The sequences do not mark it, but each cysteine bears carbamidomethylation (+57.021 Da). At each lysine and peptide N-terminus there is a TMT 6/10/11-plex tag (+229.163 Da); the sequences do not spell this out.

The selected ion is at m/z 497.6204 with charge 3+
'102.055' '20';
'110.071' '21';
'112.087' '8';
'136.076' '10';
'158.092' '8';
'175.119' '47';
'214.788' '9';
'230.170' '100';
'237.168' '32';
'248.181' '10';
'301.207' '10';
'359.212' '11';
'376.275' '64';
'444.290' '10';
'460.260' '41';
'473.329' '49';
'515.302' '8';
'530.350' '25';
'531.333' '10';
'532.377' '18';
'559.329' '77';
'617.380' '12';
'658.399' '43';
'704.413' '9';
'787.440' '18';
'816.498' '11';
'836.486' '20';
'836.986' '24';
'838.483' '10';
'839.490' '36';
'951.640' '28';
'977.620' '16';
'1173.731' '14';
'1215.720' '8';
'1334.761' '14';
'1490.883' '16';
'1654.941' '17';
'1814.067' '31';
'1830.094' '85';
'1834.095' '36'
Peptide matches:
1. ETVVESSGPK (near certain)
Chemical formula: C59[13C]8H113N13[15N]2O22
Error: +0.0 ppm
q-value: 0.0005
Organism: Homo sapiens
Observed mass: 1489.839 Da
Residues the ladder does not order: none
Peak assignments: immonium E = 102.055, tag ion = 230.170, y2^2 = 237.168, b1 = 359.212, y1 = 376.275, b2 = 460.260, y2 = 473.329, y3 = 530.350, a3 = 531.333, b3 = 559.329, y4 = 617.380, b4 = 658.399, y5 = 704.413, b5 = 787.440

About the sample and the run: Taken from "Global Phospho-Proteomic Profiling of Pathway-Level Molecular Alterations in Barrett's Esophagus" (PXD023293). The sample is from Homo sapiens. Recorded for this sample: material: esophageal biopsy; multiplexed: Barrett's esophagus, paired adjacent normal and non-Barrett's control biopsies. Digested with trypsin. MS instrument: Q Exactive HF-X. Charge deconvolution was applied to those fragments whose charge was readable.